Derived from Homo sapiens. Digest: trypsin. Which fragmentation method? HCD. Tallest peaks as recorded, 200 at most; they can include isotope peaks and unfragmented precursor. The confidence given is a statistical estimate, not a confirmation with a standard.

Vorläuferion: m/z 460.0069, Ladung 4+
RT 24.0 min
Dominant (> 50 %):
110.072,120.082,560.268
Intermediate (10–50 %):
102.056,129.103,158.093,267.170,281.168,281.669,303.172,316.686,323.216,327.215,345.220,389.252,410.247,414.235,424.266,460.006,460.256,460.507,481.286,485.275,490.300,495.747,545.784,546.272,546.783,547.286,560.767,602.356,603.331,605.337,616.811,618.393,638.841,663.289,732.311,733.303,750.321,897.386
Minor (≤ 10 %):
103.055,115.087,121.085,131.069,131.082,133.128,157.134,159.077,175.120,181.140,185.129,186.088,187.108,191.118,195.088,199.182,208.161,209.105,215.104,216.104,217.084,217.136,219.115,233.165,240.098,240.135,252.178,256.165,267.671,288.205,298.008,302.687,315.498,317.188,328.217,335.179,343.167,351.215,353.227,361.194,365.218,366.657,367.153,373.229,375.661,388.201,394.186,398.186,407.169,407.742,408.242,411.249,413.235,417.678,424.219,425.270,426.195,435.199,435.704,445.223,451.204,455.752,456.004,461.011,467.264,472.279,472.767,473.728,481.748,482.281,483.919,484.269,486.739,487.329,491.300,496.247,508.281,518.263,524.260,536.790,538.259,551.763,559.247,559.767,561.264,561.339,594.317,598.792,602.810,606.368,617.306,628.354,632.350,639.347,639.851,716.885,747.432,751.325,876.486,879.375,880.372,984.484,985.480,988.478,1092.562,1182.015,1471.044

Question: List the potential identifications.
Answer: RVAPHALSEEEKTTLR, secure, 99%

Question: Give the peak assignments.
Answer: 102.06 = immonium E, 110.07 = immonium H, 158.09 = y1-NH3+, 175.12 = y1+, 281.17 = b5++, 281.67 = b5++ isotope, 288.21 = y2+, 316.69 = b6++, 317.19 = b6++ isotope, 327.22 = b3+, 328.22 = b3+ isotope, 365.22 = y6-H2O++, 373.23 = b7++, 389.25 = y3+, 407.74 = b8-H2O++, 408.24 = b8-H2O++ isotope, 424.27 = b4+, 425.27 = b4+ isotope, 455.75 = parent-NH3++++, 456.00 = parent-NH3++++ isotope, 460.01 = parent++++, 460.26 = parent++++ isotope, 460.51 = parent++++ 2nd isotope, 490.30 = y4+, 491.30 = y4+ isotope, 536.79 = b10-H2O++, 538.26 = y9-NH3++, 545.78 = b10++, 546.78 = y9++, 547.29 = y9++ isotope, 561.34 = b5+, 594.32 = y10-H2O++, 603.33 = y10++, 618.39 = y5+, 638.84 = y11++, 639.35 = y11++ isotope, 639.85 = y11++ 2nd isotope, 747.43 = y6+, 876.49 = y7+, 1092.56 = y9+

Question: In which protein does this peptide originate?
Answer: Importin-11 (IPO11, Q9UI26), residues 76 to 91.

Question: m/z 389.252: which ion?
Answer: At m/z 389.252 the ion is y3+, which denotes the last 3 residues (TLR), charge 1+.